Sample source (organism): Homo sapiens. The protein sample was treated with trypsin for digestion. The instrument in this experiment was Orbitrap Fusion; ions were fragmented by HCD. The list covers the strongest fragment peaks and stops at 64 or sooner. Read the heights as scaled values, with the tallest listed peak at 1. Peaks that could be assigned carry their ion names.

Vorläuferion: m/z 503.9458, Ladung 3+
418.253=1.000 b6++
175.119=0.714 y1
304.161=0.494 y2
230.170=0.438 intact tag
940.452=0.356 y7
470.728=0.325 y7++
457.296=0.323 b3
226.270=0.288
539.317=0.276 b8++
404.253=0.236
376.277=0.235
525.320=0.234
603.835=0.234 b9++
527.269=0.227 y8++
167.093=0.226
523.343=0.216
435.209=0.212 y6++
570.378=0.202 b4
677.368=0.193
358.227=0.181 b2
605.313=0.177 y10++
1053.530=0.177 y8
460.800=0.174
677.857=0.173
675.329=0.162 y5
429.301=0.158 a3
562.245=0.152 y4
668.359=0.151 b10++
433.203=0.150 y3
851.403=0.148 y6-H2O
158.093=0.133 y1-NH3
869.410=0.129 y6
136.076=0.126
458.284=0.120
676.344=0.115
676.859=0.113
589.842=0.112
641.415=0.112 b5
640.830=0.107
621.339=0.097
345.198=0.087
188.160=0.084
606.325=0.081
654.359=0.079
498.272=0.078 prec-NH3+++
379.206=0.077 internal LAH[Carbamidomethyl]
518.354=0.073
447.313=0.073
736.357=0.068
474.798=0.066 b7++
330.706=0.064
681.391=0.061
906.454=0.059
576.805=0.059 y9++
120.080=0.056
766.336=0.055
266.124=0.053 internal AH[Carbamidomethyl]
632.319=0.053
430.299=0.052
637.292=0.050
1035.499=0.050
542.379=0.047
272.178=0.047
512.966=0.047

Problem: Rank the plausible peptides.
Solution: {"[TMT6plex]-AGVLAH[Carbamidomethyl]LEEER": "90%"}

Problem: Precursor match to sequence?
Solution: The expected m/z is 503.9456, making the error +0.4 ppm.

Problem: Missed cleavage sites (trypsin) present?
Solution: No.

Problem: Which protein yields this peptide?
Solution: Myosin-10 (MYH10, P35580), residues 772 to 782; number of other genes with the same peptide: 1.

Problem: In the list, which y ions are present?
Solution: y1, y2, y3, y4, y5, y6, y7, y8, y9 and y10.